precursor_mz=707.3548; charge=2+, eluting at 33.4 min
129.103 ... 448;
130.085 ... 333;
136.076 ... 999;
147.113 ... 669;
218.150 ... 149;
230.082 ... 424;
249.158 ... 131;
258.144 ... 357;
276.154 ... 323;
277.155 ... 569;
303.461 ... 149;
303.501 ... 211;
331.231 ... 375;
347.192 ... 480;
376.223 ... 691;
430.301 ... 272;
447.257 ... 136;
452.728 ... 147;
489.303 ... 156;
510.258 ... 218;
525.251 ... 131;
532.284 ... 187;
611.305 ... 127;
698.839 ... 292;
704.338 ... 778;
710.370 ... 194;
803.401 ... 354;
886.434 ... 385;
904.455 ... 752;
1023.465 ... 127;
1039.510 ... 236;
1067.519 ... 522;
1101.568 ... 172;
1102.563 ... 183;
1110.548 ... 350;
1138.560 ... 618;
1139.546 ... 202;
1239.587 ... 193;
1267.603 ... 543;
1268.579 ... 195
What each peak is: 136.076 (imm Y), 704.338 (b6), 904.455 (b8), 147.113 (y1), 1138.560 (b10), 1267.603 (b11), 1067.519 (b9), 347.192 (y3), 129.103 (y1-H2O), 886.434 (b8-H2O), 258.144 (y2-H2O), 803.401 (b7), 1110.548 (y10), 130.085 (y1-NH3), 276.154 (y2), 698.839 (precursor-NH3^2+), 510.258 (y4), 710.370 (y6), 1239.587 (y11-H2O), 532.284 (b4), 452.728 (b8^2+), 525.251 (b9-H2O^2+), 611.305 (y5)
Possible sequences:
* RFVEGDVTYAEK	almost certain, 99%
Elemental formula: C63H96N16O21; Precursor error: +1.0 ppm; Matched intensity: 68%; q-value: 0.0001; Neutral mass: 1412.695 Da

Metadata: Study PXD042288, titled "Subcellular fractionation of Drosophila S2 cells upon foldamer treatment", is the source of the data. The sample originates from Drosophila melanogaster. Sample conditions: material: cultured cells; medium: Schneider's Drosophila medium; time: 48 h. Peptides were produced with trypsin as the protease. The spectra come from Q Exactive HF, and fragmentation was by HCD.